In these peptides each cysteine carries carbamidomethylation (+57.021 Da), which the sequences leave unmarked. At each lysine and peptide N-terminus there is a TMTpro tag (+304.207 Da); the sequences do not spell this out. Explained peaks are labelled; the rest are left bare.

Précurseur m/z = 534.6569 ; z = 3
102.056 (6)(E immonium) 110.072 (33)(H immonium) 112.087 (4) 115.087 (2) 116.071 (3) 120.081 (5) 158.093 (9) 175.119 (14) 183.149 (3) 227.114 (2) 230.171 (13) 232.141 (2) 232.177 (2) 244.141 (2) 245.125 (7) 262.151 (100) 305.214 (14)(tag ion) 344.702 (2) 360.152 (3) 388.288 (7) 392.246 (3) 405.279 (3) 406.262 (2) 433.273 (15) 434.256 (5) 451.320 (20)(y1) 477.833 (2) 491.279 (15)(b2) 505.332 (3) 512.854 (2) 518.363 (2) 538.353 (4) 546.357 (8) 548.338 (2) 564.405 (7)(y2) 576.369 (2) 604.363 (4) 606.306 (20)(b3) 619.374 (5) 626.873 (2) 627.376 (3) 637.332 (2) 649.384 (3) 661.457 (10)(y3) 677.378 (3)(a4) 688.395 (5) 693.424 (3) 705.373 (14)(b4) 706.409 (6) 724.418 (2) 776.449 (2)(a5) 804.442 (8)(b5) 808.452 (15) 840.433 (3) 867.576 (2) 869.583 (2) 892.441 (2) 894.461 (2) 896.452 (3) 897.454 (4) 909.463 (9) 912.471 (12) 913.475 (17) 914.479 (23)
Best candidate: GEDVVHPLK (prob. 99%)
Elemental formula: C60[13C]14H122N14[15N]4O20 | Calculated mass: 1600.9434 Da | Cleavages seen: 7 of 8 | Order not fixed by the main ion series: G1-E2

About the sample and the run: The sample material stems from Arabidopsis thaliana. Experimental condition: material: seedlings; medium: MS solid medium. enzyme=trypsin. Recorded with HCD fragmentation (instrument: Q Exactive HF).